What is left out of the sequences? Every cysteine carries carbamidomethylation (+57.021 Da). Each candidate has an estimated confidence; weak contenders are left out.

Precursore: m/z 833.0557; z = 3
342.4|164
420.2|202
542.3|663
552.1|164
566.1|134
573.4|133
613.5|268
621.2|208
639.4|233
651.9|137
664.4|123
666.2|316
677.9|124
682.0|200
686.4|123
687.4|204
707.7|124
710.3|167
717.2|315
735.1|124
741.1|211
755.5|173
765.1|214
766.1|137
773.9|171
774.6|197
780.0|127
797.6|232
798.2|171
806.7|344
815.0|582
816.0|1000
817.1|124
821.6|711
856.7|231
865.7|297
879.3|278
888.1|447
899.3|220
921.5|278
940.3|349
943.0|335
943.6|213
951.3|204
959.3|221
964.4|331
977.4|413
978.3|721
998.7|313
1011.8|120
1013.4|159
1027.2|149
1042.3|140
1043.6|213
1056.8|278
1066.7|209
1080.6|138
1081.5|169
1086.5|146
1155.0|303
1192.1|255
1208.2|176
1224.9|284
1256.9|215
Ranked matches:
1. EQQGTIDWAGGLAQWDQAPFAAH (99%)
Mods: none
Monoisotopic mass: 2496.1458 Da
Bond coverage: 11 of 22
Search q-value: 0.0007
Measured neutral mass: 2496.145 Da
Cleavage: one end was not made by the enzyme
Order not shown by the fragments: E1-Q3, G4-T5, I6-A9, L12-A13, Q14-W15, F20-H23
Assignments:
542.3	y5
613.5	y6
639.4	b6-H2O
664.4	b13²⁺
677.9	y12²⁺
735.1	y14²⁺
755.5	b7-NH3
821.6	b15²⁺
879.3	b16²⁺
943.0	b17²⁺
977.4	y18²⁺
1027.2	b19²⁺
1056.8	y20²⁺
1086.5	b10

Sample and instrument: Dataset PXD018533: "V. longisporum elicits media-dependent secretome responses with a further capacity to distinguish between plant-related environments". Material from Verticillium longisporum was analysed. Conditions of this sample: strain: Vl43; material: culture supernatant (exoproteome); medium: simulated xylem medium; time: 4 days in test medium after 4 days pre-culture. The digestion used trypsin. How were the spectra acquired? On LTQ Orbitrap Velos, using CID. Expect fragment mass errors of up to 0.5 m/z.